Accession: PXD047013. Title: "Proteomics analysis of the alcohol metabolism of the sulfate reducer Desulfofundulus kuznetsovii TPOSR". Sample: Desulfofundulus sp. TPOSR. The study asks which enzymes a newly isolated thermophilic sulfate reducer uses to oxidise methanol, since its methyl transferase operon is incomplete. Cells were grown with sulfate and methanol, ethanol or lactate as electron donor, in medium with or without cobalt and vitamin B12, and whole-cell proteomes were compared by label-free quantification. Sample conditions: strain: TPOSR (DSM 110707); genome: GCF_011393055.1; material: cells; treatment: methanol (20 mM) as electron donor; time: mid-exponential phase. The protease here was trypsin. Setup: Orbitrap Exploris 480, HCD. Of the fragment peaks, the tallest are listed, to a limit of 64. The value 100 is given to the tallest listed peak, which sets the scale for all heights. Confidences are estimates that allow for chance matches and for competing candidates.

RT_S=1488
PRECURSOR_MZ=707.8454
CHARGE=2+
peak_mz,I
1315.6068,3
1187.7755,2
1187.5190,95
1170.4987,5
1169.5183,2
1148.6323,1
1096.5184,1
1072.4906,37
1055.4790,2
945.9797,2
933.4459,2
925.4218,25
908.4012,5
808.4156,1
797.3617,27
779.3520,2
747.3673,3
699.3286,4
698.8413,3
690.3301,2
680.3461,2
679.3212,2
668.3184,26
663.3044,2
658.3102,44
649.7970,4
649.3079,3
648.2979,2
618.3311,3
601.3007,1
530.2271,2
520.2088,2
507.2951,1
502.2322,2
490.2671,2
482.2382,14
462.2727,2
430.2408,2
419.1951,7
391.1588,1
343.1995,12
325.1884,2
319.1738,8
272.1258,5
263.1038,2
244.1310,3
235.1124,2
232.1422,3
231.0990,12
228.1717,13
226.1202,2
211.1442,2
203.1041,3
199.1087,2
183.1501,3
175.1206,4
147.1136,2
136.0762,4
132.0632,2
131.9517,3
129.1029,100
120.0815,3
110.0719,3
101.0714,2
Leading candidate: VKDFQEWYN(deam)GK
Assignment confidence: 0.80
Also possible: other 0.20
Neutral mass: 1413.676 Da
Peak labels: 101.07 = Imm-Q, 120.08 = Imm-F, 129.10 = y1-H2O, 136.08 = Imm-Y, 147.11 = y1, 211.14 = b2-NH3, 228.17 = b2, 244.13 = internal KD, 263.10 = internal DF, 325.19 = b3-H2O, 343.20 = b3, 462.27 = a4, 482.24 = y4, 490.27 = b4, 520.21 = internal DFQE, 601.30 = b5-NH3, 618.33 = b5, 649.31 = y10-H2O^2, 649.80 = y10-NH3^2, 658.31 = y10^2, 668.32 = y5, 698.84 = parent-H2O^2, 699.33 = parent-NH3^2, 747.37 = b6, 779.35 = y6-H2O, 797.36 = y6, 908.40 = y7-NH3, 925.42 = y7, 933.45 = b7, 1072.49 = y8, 1096.52 = b8, 1169.52 = y9-H2O, 1170.50 = y9-NH3, 1187.52 = y9, 1315.61 = y10